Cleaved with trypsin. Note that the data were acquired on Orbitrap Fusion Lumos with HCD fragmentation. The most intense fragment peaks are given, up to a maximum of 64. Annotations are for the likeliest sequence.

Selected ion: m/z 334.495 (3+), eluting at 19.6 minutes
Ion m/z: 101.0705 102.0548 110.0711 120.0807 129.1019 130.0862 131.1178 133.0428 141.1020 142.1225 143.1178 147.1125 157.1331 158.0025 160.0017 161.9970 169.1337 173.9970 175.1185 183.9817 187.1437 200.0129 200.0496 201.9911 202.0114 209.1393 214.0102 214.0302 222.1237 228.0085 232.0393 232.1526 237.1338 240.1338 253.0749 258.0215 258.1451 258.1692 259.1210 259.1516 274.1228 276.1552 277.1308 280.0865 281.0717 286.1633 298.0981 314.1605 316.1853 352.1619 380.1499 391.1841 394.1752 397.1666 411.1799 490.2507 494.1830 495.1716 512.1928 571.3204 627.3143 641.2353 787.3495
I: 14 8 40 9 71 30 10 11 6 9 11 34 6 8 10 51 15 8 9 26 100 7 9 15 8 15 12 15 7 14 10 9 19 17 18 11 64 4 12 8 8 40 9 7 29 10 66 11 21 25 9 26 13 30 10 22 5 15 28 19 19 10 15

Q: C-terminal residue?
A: Lysine, symbol K.

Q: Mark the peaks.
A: y1+ +K (147.1125); y2+ +E (276.1552); y3+ +D (391.1841); y4+ +V (490.2507); y5+ +H (627.3143); y5++ (314.1605); y6+ +C(cam) (787.3495); y6++ (394.1752); y1-H2O+ (129.1019); y1-NH3+ (130.0862); y2-H2O+ (258.1451); a2+ (187.1437); int. HVD (352.1619); int. C(cam)HV (397.1666); int. IC(cam)H (411.1799); int. C(cam)HVD (512.1928); Imm-E (102.0548); Imm-H (110.0711); Imm-C(cam) (133.0428)

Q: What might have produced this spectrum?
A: TIC(cam)HVDEK, 0.99

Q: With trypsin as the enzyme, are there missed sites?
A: Zero.

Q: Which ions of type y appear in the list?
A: y1, y2, y3, y4, y5 and y6.